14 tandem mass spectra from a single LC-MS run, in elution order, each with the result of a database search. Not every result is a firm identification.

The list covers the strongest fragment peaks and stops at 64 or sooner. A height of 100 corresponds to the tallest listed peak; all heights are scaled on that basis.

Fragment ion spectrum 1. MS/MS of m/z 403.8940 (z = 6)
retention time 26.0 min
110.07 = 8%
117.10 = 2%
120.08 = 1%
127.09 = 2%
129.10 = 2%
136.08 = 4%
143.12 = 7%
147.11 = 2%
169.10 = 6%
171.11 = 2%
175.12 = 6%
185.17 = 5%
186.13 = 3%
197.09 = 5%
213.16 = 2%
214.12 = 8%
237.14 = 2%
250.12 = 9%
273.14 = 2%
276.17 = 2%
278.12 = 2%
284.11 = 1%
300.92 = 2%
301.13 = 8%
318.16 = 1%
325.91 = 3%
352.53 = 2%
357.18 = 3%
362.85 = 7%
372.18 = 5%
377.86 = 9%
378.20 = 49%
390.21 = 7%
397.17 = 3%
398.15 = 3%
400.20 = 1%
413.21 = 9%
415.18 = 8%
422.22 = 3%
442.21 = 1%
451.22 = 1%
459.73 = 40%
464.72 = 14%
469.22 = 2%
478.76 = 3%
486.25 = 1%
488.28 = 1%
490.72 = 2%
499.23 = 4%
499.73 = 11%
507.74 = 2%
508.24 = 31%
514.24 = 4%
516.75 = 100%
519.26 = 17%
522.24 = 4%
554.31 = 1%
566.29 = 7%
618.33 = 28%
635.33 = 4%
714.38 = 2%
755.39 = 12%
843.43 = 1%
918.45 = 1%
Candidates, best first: no confident match

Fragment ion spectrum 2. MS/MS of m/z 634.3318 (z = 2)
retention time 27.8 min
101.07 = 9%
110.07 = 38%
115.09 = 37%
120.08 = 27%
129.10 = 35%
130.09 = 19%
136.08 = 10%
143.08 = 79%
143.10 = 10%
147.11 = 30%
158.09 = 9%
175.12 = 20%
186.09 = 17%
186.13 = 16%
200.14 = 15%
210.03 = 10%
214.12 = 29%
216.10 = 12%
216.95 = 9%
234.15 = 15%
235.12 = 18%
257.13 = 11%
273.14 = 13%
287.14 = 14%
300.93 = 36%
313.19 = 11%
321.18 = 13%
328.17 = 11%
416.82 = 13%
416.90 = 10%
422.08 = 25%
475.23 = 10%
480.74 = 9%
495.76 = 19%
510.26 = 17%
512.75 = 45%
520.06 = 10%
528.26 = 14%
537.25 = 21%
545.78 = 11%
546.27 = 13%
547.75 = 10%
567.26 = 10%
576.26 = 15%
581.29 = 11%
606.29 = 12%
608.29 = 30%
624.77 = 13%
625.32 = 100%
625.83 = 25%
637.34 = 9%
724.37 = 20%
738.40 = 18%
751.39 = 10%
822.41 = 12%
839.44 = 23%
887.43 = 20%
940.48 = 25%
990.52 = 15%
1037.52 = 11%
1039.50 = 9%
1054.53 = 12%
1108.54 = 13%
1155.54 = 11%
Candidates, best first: unassigned

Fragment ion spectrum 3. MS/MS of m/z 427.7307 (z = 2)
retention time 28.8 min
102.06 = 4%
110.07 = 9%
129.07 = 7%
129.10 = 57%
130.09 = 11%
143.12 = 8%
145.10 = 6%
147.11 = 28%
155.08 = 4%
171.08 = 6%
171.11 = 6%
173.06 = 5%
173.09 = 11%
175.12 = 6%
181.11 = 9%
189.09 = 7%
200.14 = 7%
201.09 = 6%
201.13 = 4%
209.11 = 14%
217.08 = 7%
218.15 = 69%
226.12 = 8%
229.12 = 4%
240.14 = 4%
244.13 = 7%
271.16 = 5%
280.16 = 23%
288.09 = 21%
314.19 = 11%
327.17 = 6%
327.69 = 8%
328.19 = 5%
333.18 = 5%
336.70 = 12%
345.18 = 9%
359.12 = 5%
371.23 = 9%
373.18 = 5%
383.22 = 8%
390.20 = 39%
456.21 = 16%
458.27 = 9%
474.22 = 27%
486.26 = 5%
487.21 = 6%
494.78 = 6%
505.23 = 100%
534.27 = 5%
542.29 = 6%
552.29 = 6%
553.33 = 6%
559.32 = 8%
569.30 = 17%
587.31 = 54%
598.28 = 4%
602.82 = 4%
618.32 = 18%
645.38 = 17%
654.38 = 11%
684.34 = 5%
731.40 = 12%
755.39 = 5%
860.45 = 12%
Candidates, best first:
  VAFFGDAK, fairly confident, 95%
Mods: none
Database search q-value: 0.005
Assignments:
102.06 = 4% = ?
110.07 = 9% = ?
129.07 = 7% = ?
129.10 = 57% = y1-H2O
130.09 = 11% = y1-NH3
143.12 = 8% = a2
145.10 = 6% = ?
147.11 = 28% = y1
155.08 = 4% = ?
171.08 = 6% = ?
171.11 = 6% = b2
173.06 = 5% = ?
173.09 = 11% = ?
175.12 = 6% = ?
181.11 = 9% = ?
189.09 = 7% = ?
200.14 = 7% = y2-H2O
201.09 = 6% = ?
201.13 = 4% = y2-NH3
209.11 = 14% = ?
217.08 = 7% = ?
218.15 = 69% = y2
226.12 = 8% = ?
229.12 = 4% = ?
240.14 = 4% = ?
244.13 = 7% = ?
271.16 = 5% = ?
280.16 = 23% = ?
288.09 = 21% = ?
314.19 = 11% = ?
327.17 = 6% = ?
327.69 = 8% = ?
328.19 = 5% = ?
333.18 = 5% = y3
336.70 = 12% = ?
345.18 = 9% = ?
359.12 = 5% = ?
371.23 = 9% = ?
373.18 = 5% = y4-NH3
383.22 = 8% = ?
390.20 = 39% = y4
456.21 = 16% = ?
458.27 = 9% = ?
474.22 = 27% = ?
486.26 = 5% = ?
487.21 = 6% = ?
494.78 = 6% = ?
505.23 = 100% = ?
534.27 = 5% = ?
542.29 = 6% = ?
552.29 = 6% = ?
553.33 = 6% = ?
559.32 = 8% = ?
569.30 = 17% = ?
587.31 = 54% = ?
598.28 = 4% = ?
602.82 = 4% = ?
618.32 = 18% = ?
645.38 = 17% = ?
654.38 = 11% = ?
684.34 = 5% = y6
731.40 = 12% = ?
755.39 = 5% = y7
860.45 = 12% = ?

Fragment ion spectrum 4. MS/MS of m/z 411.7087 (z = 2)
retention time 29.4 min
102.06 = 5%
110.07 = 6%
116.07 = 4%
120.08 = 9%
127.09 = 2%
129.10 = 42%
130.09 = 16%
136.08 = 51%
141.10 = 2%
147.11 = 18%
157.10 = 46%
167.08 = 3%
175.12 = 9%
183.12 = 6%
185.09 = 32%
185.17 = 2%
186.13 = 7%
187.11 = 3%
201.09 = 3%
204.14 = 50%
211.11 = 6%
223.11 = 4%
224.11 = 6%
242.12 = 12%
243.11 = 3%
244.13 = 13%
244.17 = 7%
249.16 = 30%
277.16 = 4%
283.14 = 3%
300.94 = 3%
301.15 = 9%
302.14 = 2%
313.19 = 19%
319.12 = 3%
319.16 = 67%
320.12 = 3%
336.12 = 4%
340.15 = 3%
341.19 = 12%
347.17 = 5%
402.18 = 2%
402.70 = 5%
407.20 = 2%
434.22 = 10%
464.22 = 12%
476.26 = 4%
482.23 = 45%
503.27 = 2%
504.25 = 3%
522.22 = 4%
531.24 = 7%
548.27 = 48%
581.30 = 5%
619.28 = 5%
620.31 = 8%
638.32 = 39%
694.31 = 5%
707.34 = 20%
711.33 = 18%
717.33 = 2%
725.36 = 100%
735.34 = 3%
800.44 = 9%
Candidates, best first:
  M(+15.99)VKEDGK, doubtful, 20%
  SATIMDGK, doubtful, 15%
Assignments for the leading candidate:
102.06 = 5% = imm. E
110.07 = 6% = ?
116.07 = 4% = ?
120.08 = 9% = ?
127.09 = 2% = ?
129.10 = 42% = y1-H2O
130.09 = 16% = y1-NH3
136.08 = 51% = ?
141.10 = 2% = ?
147.11 = 18% = y1
157.10 = 46% = ?
167.08 = 3% = ?
175.12 = 9% = ?
183.12 = 6% = b2-CH4SO
185.09 = 32% = ?
185.17 = 2% = ?
186.13 = 7% = y2-H2O
187.11 = 3% = y2-NH3
201.09 = 3% = ?
204.14 = 50% = y2
211.11 = 6% = ?
223.11 = 4% = ?
224.11 = 6% = ?
242.12 = 12% = ?
243.11 = 3% = ?
244.13 = 13% = ?
244.17 = 7% = ?
249.16 = 30% = ?
277.16 = 4% = ?
283.14 = 3% = ?
300.94 = 3% = ?
301.15 = 9% = y3-H2O
302.14 = 2% = y3-NH3
313.19 = 19% = ?
319.12 = 3% = ?
319.16 = 67% = y3
320.12 = 3% = ?
336.12 = 4% = ?
340.15 = 3% = ?
341.19 = 12% = ?
347.17 = 5% = ?
402.18 = 2% = ?
402.70 = 5% = parent-H2O++
407.20 = 2% = ?
434.22 = 10% = ?
464.22 = 12% = ?
476.26 = 4% = a4
482.23 = 45% = ?
503.27 = 2% = ?
504.25 = 3% = b4
522.22 = 4% = ?
531.24 = 7% = ?
548.27 = 48% = ?
581.30 = 5% = ?
619.28 = 5% = b5
620.31 = 8% = ?
638.32 = 39% = ?
694.31 = 5% = ?
707.34 = 20% = ?
711.33 = 18% = ?
717.33 = 2% = ?
725.36 = 100% = ?
735.34 = 3% = ?
800.44 = 9% = ?

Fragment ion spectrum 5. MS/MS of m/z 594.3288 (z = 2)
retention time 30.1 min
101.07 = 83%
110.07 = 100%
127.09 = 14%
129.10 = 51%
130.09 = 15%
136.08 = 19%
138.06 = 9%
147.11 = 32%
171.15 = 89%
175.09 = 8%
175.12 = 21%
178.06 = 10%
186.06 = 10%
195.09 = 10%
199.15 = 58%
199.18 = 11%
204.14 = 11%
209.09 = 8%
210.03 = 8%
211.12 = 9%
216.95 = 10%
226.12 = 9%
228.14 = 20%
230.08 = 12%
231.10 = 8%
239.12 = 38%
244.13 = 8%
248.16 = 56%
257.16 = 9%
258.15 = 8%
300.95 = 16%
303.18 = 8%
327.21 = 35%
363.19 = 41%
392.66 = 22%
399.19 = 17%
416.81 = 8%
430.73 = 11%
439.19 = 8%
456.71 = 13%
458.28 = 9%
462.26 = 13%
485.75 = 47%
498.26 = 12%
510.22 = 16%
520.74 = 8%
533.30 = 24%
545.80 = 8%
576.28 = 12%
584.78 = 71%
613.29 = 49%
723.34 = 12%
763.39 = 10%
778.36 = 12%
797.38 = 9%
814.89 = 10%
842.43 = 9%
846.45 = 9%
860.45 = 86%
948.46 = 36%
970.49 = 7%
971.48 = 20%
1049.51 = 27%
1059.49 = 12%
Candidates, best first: not identified

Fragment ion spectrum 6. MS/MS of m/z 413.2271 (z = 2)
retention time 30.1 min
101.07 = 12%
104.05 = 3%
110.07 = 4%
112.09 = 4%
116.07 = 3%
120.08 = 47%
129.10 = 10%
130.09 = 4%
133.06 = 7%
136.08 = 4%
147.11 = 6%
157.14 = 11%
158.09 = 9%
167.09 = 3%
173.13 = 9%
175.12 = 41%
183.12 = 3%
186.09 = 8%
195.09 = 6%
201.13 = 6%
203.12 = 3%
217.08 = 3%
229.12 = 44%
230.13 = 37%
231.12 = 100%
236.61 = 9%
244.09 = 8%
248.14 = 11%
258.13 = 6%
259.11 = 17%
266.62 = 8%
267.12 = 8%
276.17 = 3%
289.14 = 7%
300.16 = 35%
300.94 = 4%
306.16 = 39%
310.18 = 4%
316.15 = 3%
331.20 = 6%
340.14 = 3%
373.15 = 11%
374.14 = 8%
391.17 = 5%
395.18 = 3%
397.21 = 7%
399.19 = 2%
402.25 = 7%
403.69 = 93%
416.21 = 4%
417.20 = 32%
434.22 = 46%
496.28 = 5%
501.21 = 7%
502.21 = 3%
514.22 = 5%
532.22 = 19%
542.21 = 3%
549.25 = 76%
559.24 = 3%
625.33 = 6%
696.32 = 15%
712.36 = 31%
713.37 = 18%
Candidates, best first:
  ISEVSYK, fairly confident, 90%
Mods: none
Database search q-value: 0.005
Assignments:
101.07 = 12% = ?
104.05 = 3% = ?
110.07 = 4% = ?
112.09 = 4% = ?
116.07 = 3% = ?
120.08 = 47% = ?
129.10 = 10% = y1-H2O
130.09 = 4% = y1-NH3
133.06 = 7% = ?
136.08 = 4% = imm. Y
147.11 = 6% = y1
157.14 = 11% = ?
158.09 = 9% = ?
167.09 = 3% = ?
173.13 = 9% = a2
175.12 = 41% = ?
183.12 = 3% = b2-H2O
186.09 = 8% = ?
195.09 = 6% = ?
201.13 = 6% = b2
203.12 = 3% = ?
217.08 = 3% = ?
229.12 = 44% = ?
230.13 = 37% = ?
231.12 = 100% = ?
236.61 = 9% = ?
244.09 = 8% = ?
248.14 = 11% = ?
258.13 = 6% = ?
259.11 = 17% = ?
266.62 = 8% = ?
267.12 = 8% = ?
276.17 = 3% = ?
289.14 = 7% = ?
300.16 = 35% = ?
300.94 = 4% = ?
306.16 = 39% = ?
310.18 = 4% = y2
316.15 = 3% = ?
331.20 = 6% = ?
340.14 = 3% = ?
373.15 = 11% = ?
374.14 = 8% = ?
391.17 = 5% = ?
395.18 = 3% = ?
397.21 = 7% = y3
399.19 = 2% = ?
402.25 = 7% = ?
403.69 = 93% = ?
416.21 = 4% = ?
417.20 = 32% = ?
434.22 = 46% = ?
496.28 = 5% = y4
501.21 = 7% = ?
502.21 = 3% = ?
514.22 = 5% = ?
532.22 = 19% = ?
542.21 = 3% = ?
549.25 = 76% = ?
559.24 = 3% = ?
625.33 = 6% = y5
696.32 = 15% = ?
712.36 = 31% = y6
713.37 = 18% = ?

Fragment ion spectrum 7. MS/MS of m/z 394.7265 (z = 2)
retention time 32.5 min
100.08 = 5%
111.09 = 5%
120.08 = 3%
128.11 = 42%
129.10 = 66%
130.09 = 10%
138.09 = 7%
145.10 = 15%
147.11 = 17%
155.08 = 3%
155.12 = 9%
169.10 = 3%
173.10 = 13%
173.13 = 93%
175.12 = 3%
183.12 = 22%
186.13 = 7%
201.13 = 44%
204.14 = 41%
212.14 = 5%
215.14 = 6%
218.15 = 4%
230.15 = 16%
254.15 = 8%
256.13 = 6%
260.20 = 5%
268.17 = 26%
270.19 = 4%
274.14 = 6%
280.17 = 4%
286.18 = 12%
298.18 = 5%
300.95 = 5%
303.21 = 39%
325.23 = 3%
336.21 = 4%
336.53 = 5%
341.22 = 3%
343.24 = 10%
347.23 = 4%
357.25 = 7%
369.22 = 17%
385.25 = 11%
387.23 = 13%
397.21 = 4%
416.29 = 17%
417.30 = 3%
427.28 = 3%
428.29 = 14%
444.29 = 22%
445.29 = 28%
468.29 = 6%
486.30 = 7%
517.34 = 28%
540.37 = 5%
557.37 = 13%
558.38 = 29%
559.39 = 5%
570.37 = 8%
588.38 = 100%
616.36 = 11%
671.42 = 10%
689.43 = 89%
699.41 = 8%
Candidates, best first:
  ATGMPLAK, leaning, 80%
Assignments:
100.08 = 5% = ?
111.09 = 5% = ?
120.08 = 3% = ?
128.11 = 42% = ?
129.10 = 66% = y1-H2O
130.09 = 10% = y1-NH3
138.09 = 7% = ?
145.10 = 15% = a2
147.11 = 17% = y1
155.08 = 3% = b2-H2O
155.12 = 9% = ?
169.10 = 3% = ?
173.10 = 13% = b2
173.13 = 93% = ?
175.12 = 3% = ?
183.12 = 22% = ?
186.13 = 7% = ?
201.13 = 44% = y2-NH3
204.14 = 41% = ?
212.14 = 5% = ?
215.14 = 6% = ?
218.15 = 4% = y2
230.15 = 16% = ?
254.15 = 8% = ?
256.13 = 6% = ?
260.20 = 5% = ?
268.17 = 26% = ?
270.19 = 4% = ?
274.14 = 6% = ?
280.17 = 4% = y5++
286.18 = 12% = ?
298.18 = 5% = ?
300.95 = 5% = ?
303.21 = 39% = ?
325.23 = 3% = ?
336.21 = 4% = ?
336.53 = 5% = ?
341.22 = 3% = ?
343.24 = 10% = ?
347.23 = 4% = ?
357.25 = 7% = ?
369.22 = 17% = ?
385.25 = 11% = ?
387.23 = 13% = ?
397.21 = 4% = ?
416.29 = 17% = ?
417.30 = 3% = ?
427.28 = 3% = ?
428.29 = 14% = y4
444.29 = 22% = ?
445.29 = 28% = ?
468.29 = 6% = ?
486.30 = 7% = ?
517.34 = 28% = ?
540.37 = 5% = ?
557.37 = 13% = ?
558.38 = 29% = ?
559.39 = 5% = ?
570.37 = 8% = ?
588.38 = 100% = ?
616.36 = 11% = y6
671.42 = 10% = ?
689.43 = 89% = ?
699.41 = 8% = ?
Probable second peptide in the scan: VTATLVGK [z=2] - 204.14 is y2; 303.21 is y3; 416.29 is y4; 486.30 is b5; 517.34 is y5; 588.38 is y6; 689.43 is y7

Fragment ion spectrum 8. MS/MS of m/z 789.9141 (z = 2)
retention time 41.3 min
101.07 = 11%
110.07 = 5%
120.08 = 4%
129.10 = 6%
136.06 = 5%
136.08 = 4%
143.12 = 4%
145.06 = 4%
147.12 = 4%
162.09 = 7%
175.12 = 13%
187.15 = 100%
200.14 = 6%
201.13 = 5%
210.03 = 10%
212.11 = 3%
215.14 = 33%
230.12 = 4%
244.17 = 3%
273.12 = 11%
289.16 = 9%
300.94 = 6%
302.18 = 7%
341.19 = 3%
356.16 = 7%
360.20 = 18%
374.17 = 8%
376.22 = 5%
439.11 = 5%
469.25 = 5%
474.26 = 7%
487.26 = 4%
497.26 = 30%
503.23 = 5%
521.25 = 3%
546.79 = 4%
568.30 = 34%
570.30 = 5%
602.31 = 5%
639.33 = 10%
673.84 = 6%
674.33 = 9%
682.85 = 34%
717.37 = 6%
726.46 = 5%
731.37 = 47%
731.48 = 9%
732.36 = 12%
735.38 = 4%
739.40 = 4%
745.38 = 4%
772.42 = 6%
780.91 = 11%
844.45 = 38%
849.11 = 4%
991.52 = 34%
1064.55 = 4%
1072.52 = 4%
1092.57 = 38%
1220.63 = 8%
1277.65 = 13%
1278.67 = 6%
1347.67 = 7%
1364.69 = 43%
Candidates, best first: no peptide assigned

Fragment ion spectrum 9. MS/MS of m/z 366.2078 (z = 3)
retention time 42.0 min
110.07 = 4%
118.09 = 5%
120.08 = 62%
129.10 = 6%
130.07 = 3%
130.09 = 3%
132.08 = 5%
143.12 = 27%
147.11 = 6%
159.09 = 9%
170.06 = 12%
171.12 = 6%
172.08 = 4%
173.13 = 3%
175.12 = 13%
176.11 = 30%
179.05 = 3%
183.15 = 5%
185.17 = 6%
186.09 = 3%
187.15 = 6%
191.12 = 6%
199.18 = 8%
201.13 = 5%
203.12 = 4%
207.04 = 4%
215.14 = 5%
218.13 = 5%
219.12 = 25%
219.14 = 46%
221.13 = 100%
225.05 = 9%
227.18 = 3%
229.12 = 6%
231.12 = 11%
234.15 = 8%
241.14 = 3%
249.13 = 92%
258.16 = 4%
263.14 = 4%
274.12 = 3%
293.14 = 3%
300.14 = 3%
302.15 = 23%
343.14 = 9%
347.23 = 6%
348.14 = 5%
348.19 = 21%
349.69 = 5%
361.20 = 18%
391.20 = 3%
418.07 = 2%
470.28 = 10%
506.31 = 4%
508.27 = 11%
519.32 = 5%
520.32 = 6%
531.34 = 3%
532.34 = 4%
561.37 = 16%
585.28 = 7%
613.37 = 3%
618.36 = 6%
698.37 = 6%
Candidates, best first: none found

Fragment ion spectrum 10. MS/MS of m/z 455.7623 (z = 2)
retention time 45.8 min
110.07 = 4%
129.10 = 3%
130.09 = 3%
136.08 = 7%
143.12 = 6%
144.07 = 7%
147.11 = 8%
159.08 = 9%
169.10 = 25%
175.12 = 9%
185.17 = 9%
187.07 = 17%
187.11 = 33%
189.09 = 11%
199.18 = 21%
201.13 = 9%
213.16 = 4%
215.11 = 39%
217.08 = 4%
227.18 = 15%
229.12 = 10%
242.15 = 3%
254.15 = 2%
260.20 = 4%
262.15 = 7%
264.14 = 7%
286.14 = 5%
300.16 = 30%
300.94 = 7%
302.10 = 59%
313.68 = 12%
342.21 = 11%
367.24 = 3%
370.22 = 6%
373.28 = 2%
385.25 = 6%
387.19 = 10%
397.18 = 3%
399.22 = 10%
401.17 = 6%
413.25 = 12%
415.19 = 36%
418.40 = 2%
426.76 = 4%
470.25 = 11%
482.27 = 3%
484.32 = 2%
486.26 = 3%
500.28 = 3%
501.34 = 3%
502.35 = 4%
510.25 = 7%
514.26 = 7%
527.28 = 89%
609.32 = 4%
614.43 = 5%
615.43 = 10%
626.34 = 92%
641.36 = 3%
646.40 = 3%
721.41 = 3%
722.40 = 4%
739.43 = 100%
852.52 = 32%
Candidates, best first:
  YTMAIAIK, doubtful, 25%
Assignments:
110.07 = 4% = ?
129.10 = 3% = ?
130.09 = 3% = y1-NH3
136.08 = 7% = imm. Y
143.12 = 6% = ?
144.07 = 7% = ?
147.11 = 8% = y1
159.08 = 9% = ?
169.10 = 25% = ?
175.12 = 9% = ?
185.17 = 9% = ?
187.07 = 17% = ?
187.11 = 33% = ?
189.09 = 11% = ?
199.18 = 21% = ?
201.13 = 9% = ?
213.16 = 4% = ?
215.11 = 39% = ?
217.08 = 4% = ?
227.18 = 15% = ?
229.12 = 10% = ?
242.15 = 3% = ?
254.15 = 2% = ?
260.20 = 4% = y2
262.15 = 7% = ?
264.14 = 7% = ?
286.14 = 5% = ?
300.16 = 30% = ?
300.94 = 7% = ?
302.10 = 59% = ?
313.68 = 12% = ?
342.21 = 11% = ?
367.24 = 3% = ?
370.22 = 6% = ?
373.28 = 2% = ?
385.25 = 6% = ?
387.19 = 10% = ?
397.18 = 3% = ?
399.22 = 10% = ?
401.17 = 6% = ?
413.25 = 12% = ?
415.19 = 36% = ?
418.40 = 2% = ?
426.76 = 4% = ?
470.25 = 11% = ?
482.27 = 3% = ?
484.32 = 2% = ?
486.26 = 3% = ?
500.28 = 3% = ?
501.34 = 3% = ?
502.35 = 4% = ?
510.25 = 7% = ?
514.26 = 7% = ?
527.28 = 89% = ?
609.32 = 4% = ?
614.43 = 5% = ?
615.43 = 10% = ?
626.34 = 92% = ?
641.36 = 3% = ?
646.40 = 3% = y6
721.41 = 3% = ?
722.40 = 4% = ?
739.43 = 100% = ?
852.52 = 32% = ?

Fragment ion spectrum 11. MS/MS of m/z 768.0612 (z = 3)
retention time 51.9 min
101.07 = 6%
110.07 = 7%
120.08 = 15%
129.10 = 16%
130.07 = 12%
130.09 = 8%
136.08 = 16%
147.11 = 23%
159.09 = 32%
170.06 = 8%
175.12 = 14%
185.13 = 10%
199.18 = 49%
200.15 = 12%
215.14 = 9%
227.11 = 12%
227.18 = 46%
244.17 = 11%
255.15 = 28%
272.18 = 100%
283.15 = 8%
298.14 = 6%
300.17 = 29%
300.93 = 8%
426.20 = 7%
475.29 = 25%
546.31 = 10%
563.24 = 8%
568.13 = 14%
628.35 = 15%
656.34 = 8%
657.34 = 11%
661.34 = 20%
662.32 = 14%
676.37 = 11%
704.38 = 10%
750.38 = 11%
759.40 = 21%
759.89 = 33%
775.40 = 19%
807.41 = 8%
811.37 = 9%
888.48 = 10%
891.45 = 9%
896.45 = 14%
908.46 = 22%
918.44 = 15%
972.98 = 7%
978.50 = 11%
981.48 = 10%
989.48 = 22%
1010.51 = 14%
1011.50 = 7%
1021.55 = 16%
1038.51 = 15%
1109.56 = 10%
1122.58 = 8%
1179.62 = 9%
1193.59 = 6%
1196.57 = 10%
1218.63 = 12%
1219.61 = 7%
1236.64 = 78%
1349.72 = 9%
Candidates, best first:
  ERGAIEFDAPEAQIIVDEDGK, fairly confident, 90%
Mods: none
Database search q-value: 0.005
Assignments:
101.07 = 6% = imm. Q
110.07 = 7% = ?
120.08 = 15% = imm. F
129.10 = 16% = y1-H2O
130.07 = 12% = ?
130.09 = 8% = y1-NH3
136.08 = 16% = ?
147.11 = 23% = y1
159.09 = 32% = ?
170.06 = 8% = ?
175.12 = 14% = ?
185.13 = 10% = ?
199.18 = 49% = ?
200.15 = 12% = ?
215.14 = 9% = ?
227.11 = 12% = ?
227.18 = 46% = ?
244.17 = 11% = ?
255.15 = 28% = b5-H2O++
272.18 = 100% = ?
283.15 = 8% = ?
298.14 = 6% = ?
300.17 = 29% = ?
300.93 = 8% = ?
426.20 = 7% = ?
475.29 = 25% = ?
546.31 = 10% = ?
563.24 = 8% = y5
568.13 = 14% = ?
628.35 = 15% = a6
656.34 = 8% = b6
657.34 = 11% = y12++
661.34 = 20% = ?
662.32 = 14% = ?
676.37 = 11% = ?
704.38 = 10% = ?
750.38 = 11% = ?
759.40 = 21% = ?
759.89 = 33% = ?
775.40 = 19% = y7
807.41 = 8% = ?
811.37 = 9% = ?
888.48 = 10% = y8
891.45 = 9% = ?
896.45 = 14% = ?
908.46 = 22% = ?
918.44 = 15% = b8
972.98 = 7% = ?
978.50 = 11% = ?
981.48 = 10% = ?
989.48 = 22% = b9
1010.51 = 14% = ?
1011.50 = 7% = ?
1021.55 = 16% = ?
1038.51 = 15% = ?
1109.56 = 10% = ?
1122.58 = 8% = ?
1179.62 = 9% = ?
1193.59 = 6% = ?
1196.57 = 10% = ?
1218.63 = 12% = ?
1219.61 = 7% = ?
1236.64 = 78% = ?
1349.72 = 9% = ?

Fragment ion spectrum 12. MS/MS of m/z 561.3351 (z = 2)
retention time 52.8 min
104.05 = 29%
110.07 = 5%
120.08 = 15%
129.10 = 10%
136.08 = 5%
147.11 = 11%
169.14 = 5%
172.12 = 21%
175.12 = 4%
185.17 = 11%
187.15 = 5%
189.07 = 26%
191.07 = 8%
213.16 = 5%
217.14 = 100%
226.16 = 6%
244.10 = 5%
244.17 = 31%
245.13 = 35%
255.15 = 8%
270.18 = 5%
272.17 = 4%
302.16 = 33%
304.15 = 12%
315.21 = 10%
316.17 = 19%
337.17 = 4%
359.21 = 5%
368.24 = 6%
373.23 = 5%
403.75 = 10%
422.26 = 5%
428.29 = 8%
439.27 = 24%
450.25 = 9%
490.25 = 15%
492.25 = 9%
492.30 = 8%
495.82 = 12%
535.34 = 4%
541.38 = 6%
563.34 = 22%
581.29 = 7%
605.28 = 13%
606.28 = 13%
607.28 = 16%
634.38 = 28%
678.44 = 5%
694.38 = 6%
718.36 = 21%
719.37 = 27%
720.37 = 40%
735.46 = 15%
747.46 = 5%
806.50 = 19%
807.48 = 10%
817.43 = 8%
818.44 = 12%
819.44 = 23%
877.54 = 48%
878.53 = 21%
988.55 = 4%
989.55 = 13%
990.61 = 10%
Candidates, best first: no peptide assigned

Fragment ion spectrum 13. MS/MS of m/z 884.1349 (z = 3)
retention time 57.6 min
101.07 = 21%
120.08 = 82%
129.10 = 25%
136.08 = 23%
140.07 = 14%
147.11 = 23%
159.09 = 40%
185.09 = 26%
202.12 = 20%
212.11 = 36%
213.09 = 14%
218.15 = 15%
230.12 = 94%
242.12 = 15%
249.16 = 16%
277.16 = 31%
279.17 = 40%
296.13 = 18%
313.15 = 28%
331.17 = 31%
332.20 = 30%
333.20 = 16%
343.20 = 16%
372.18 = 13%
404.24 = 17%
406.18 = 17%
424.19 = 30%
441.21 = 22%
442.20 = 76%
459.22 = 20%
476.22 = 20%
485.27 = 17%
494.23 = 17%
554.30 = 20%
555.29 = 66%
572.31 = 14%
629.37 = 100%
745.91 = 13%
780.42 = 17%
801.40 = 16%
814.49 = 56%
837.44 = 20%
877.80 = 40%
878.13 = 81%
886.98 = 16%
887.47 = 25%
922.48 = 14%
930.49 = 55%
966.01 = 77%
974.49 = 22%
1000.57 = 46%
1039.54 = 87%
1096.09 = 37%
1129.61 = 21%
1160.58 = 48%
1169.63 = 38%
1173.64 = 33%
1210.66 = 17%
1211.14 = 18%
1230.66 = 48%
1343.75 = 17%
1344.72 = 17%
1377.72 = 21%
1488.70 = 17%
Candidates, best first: no confident match

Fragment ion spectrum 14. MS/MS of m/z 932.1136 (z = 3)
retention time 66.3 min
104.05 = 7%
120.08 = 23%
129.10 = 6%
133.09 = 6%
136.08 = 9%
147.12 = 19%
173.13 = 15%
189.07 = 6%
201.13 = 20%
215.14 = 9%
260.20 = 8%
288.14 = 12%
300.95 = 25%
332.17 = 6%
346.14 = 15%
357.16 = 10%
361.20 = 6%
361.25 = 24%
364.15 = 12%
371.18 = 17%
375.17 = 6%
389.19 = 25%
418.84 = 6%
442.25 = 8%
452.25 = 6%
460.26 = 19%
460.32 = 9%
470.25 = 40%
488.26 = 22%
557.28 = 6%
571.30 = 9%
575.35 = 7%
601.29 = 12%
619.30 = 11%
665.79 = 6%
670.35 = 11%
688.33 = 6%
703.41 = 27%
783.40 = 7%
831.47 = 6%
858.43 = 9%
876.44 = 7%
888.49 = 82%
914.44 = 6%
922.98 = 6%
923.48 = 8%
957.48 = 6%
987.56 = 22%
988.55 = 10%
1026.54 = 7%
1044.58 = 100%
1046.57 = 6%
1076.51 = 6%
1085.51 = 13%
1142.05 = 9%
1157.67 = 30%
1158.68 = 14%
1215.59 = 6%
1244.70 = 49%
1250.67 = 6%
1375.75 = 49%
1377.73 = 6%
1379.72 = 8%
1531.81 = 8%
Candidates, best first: unassigned

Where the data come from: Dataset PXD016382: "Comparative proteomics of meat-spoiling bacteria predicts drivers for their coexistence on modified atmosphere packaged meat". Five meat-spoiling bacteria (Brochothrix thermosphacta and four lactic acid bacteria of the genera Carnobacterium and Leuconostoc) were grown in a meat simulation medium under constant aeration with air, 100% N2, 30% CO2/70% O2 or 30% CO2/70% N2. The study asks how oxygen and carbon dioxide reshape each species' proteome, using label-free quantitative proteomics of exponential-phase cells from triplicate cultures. Conditions of this sample: material: bacterial cells; medium: meat simulation medium; time: exponential growth phase. Protease for the digest: trypsin. For these measurements the instrument was Q Exactive HF-X and fragmentation was done by HCD.